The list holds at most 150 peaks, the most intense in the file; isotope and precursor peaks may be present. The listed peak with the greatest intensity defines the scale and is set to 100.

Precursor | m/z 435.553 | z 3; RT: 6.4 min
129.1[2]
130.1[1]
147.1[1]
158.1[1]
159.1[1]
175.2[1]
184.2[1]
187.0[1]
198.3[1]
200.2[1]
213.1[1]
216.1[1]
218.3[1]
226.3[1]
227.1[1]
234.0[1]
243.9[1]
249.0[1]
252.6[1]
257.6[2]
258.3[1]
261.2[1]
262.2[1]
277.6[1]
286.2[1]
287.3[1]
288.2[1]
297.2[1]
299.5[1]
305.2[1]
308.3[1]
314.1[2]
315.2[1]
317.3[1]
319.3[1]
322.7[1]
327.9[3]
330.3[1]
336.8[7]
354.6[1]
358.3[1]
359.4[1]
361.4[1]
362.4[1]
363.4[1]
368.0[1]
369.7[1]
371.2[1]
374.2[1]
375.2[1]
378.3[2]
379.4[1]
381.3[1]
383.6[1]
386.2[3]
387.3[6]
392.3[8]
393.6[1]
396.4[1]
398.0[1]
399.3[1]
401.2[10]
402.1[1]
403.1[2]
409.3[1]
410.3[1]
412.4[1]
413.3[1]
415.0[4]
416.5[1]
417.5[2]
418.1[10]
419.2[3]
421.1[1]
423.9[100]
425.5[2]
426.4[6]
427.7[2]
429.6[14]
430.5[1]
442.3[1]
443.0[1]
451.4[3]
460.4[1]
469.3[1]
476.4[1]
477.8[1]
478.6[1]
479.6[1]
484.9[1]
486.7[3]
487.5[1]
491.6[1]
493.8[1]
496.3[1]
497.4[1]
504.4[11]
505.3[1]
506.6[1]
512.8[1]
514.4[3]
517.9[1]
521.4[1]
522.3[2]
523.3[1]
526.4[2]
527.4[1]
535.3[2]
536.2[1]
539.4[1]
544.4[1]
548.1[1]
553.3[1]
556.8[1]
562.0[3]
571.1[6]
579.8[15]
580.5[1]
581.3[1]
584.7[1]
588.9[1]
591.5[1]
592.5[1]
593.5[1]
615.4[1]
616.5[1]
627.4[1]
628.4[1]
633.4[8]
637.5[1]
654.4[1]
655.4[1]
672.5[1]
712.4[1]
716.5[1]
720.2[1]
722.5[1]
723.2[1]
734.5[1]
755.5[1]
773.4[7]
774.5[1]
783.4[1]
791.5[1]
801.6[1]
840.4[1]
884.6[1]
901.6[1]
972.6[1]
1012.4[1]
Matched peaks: y5 (504.4); y6 +E (633.4); b4 (386.2); b5 +Q (514.4); b7 2+ +GT (336.8); b8 2+ +E (401.2); y8-H2O 2+ (387.3); y9-H2O 2+ (451.4); b7-H2O 2+ (327.9); b8-H2O 2+ (392.3); b12 2+ or y12-H2O 2+ (579.8); precursor-H2O 3+ (429.6); y5 iso1 (505.3)
Top candidate: KDAAQGTEANTAK
Est. probability: 99%
Modified residues: none
Cleavages seen: 4 of 12
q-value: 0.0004
Precursor neutral mass: 1303.637 Da
Order not fixed by the main ion series: K1-A4, G6-T7, A9-K13

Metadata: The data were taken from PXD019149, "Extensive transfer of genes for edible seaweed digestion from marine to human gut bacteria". The sample was taken from Bacteroides thetaiotaomicron. Cells harvested in mid-exponential phase; soluble proteome by sonication, then SDS-PAGE with 10 gel slices and trypsin digestion; nano-UPLC C18 reversed-phase on LTQ-Orbitrap. Recorded for this sample: strain: 3731. enzyme=trypsin. Fragment spectra were generated by CID and measured on LTQ Orbitrap Classic. Low-resolution MS/MS; allow 0.5 m/z on fragment masses.